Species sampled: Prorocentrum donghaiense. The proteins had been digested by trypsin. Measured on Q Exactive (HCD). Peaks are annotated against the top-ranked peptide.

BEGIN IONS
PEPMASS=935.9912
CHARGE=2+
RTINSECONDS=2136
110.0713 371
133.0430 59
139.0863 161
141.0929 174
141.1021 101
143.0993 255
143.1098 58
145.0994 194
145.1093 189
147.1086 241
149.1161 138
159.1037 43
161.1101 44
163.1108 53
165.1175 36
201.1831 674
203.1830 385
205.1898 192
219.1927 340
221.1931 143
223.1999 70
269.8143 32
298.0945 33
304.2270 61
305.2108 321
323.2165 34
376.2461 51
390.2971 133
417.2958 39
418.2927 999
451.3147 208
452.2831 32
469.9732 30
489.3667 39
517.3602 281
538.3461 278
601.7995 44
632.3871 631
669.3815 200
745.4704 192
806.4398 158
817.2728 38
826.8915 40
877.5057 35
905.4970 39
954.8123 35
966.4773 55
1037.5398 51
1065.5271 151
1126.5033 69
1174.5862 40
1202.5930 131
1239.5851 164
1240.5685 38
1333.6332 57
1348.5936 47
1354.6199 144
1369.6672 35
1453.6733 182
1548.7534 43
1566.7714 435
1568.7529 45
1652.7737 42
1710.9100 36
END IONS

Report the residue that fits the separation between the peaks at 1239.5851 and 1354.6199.
Gap of 115.0348 observed, consistent with residue mass 115.0269 for aspartate (D).

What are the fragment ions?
[(110.0713, "imm. H"), (133.0430, "imm. C(cam)"), (298.0945, "int. C[Carbamidomethyl]H"), (305.2108, "intact tag"), (390.2971, "a1"), (418.2927, "b1"), (451.3147, "y1"), (489.3667, "a2"), (517.3602, "b2"), (538.3461, "y2"), (601.7995, "b7²⁺"), (632.3871, "b3"), (669.3815, "y3"), (745.4704, "b4"), (806.4398, "y4"), (877.5057, "a5"), (905.4970, "b5"), (966.4773, "y5"), (1037.5398, "a6"), (1065.5271, "b6"), (1126.5033, "y6"), (1174.5862, "a7"), (1202.5930, "b7"), (1239.5851, "y7"), (1333.6332, "b8"), (1354.6199, "y8"), (1453.6733, "y9")]

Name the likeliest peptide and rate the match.
[iTRAQ8plex]-LVDLC[Carbamidomethyl]C[Carbamidomethyl]HMSK[iTRAQ8plex], 99%